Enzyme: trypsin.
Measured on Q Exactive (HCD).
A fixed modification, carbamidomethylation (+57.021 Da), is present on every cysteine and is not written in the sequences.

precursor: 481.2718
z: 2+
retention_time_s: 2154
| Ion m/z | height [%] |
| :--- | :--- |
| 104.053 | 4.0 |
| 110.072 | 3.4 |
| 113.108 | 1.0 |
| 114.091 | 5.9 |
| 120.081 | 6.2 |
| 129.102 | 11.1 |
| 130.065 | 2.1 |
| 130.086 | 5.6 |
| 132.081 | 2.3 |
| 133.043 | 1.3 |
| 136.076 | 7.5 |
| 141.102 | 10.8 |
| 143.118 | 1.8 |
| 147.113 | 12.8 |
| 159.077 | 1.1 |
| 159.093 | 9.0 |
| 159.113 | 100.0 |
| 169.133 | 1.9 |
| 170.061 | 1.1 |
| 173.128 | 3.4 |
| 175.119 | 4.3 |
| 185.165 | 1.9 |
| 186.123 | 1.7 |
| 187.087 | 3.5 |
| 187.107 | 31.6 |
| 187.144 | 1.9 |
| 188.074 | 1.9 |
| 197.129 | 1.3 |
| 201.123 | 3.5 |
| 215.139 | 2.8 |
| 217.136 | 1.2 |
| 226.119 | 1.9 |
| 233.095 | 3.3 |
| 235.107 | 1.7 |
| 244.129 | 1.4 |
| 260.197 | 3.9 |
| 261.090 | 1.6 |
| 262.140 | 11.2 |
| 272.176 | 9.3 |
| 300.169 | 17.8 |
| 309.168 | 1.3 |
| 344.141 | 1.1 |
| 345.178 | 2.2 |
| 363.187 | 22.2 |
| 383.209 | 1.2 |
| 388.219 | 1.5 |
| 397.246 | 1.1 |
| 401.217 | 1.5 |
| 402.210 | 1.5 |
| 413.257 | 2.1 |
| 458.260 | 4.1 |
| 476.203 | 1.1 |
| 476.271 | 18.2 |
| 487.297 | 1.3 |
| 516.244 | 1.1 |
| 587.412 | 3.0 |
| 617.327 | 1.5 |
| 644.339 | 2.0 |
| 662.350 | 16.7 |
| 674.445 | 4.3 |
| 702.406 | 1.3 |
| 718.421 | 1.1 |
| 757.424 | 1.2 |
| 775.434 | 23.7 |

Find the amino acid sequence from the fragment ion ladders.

Charge 2+ and m/z 481.2718 put the neutral mass of the precursor at 960.529 Da.

The y-ion series, read from the C-terminus, with a start of 19.018 (water plus a proton):
y1 147.113: +128.095 = K
y2 262.140: +115.027 = D
y3 363.187: +101.047 = T
y4 476.271: +113.084 = L/I
y5 662.350: +186.079 = W
y6 775.434: +113.084 = L/I
Spacing between the final y ion and MH+: 186.10 = a gap, perhaps S + V

Putting the steps together: <186.10>LWLTDK. This is not a full sequence. Read L as L or I.

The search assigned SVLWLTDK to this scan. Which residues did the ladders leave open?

SV accounts for the 186.10 gap (calc. 186.100).
Total: 960.528 Da calculated, 960.529 Da from the precursor.

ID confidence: 0.99
Labelled peaks: y1-H2O (129.102); y1-NH3 (130.086); y1 (147.113); W immonium (159.093); a2 (159.113); b2 (187.107); int(LT-CO) (187.144); int(LT-H2O) (197.129); int(LT) (215.139); y2-H2O (244.129); y2 (262.140); int(LW-CO) (272.176); int(LW) (300.169); y3-H2O (345.178); y3 (363.187); int(WLT-H2O) (383.209); y6^2+ (388.219); int(WLT) (401.217); int(LWL) (413.257); y4-H2O (458.260); y4 (476.271); int(WLTD) (516.244); y5-H2O (644.339); y5 (662.350); y6-H2O (757.424); y6 (775.434)